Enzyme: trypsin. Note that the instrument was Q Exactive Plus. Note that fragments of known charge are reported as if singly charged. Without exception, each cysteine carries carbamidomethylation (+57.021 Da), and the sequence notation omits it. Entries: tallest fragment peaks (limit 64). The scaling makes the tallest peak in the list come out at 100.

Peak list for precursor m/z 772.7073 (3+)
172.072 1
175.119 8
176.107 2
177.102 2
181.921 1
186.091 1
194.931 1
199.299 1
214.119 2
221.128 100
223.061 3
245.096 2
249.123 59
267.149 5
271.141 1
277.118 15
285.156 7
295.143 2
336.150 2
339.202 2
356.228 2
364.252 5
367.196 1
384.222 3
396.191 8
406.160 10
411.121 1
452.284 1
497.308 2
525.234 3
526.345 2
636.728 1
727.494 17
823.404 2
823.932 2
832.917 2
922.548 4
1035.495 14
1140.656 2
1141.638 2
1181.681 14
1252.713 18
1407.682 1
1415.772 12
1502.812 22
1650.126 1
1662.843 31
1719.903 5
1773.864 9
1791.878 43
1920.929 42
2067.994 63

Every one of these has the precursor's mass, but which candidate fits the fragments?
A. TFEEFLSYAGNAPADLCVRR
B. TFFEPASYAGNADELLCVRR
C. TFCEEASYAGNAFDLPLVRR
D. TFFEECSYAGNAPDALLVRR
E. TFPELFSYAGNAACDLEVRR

D = TFFEECSYAGNAPDALLVRR. Number of matched b and y ions: 4 for A, 7 for B, 3 for C, 14 for D and 3 for E.

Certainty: very strong
What each peak is: 172.072 (int. GN), 175.119 (y1), 221.128 (a2), 249.123 (b2), 267.149 (int. FF-CO), 277.118 (int. FE), 295.143 (int. FF), 364.252 (y6++), 396.191 (b3), 406.160 (int. FEE), 525.234 (b4), 526.345 (y4-NH3), 727.494 (y6), 823.404 (y15-NH3++), 922.548 (y8-NH3), 1181.681 (y11), 1252.713 (y12), 1415.772 (y13), 1502.812 (y14), 1662.843 (y15), 1773.864 (y16-H2O), 1791.878 (y16), 1920.929 (y17), 2067.994 (y18)